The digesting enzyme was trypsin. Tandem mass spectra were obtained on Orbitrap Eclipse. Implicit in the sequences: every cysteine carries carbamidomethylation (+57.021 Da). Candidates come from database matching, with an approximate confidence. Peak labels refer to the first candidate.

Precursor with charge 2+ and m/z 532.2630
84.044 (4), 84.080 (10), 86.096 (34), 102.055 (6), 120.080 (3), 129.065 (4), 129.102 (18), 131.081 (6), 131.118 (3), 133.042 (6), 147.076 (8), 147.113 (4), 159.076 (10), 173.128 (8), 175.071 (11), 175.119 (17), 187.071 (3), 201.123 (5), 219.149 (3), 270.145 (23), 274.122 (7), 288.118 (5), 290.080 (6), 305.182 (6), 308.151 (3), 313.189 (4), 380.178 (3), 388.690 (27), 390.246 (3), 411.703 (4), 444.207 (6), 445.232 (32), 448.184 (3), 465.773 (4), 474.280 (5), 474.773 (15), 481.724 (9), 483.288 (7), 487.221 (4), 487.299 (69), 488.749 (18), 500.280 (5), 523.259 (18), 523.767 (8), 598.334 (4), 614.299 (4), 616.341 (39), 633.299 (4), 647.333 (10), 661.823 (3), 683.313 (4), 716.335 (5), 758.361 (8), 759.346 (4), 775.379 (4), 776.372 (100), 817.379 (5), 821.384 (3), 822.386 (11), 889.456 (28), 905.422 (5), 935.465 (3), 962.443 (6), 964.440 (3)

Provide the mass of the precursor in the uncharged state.
1062.511 Da, i.e. (m/z − 1.00728) × 2.

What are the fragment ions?
y1 +R (175.119) | y3 +SK (390.246) | y4 +P (487.299) | y5 +E (616.341) | y6 +C (776.372) | y6^2 (388.690) | y7 +L (889.456) | y7^2 (445.232) | y8^2 +S (488.749) | b2 +SS (175.071) | b4 +LC (448.184) | y5-H2O (598.334) | y6-H2O (758.361) | y6-NH3 (759.346) | y6-NH3^2 (380.178) | b3-H2O (270.145) | a2 (147.076) | precursor-H2O^2 (523.259) | int SL-CO (173.128) | int SL (201.123) | int LC (274.122) | int CE (290.080) | int PSK (313.189) | immonium E-H2O (84.044) | immonium K-NH3 (84.080) | immonium L/I (86.096) | immonium E (102.055) | immonium C(cam) (133.042)

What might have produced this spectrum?
SSLCEPSKR (confidence 0.99)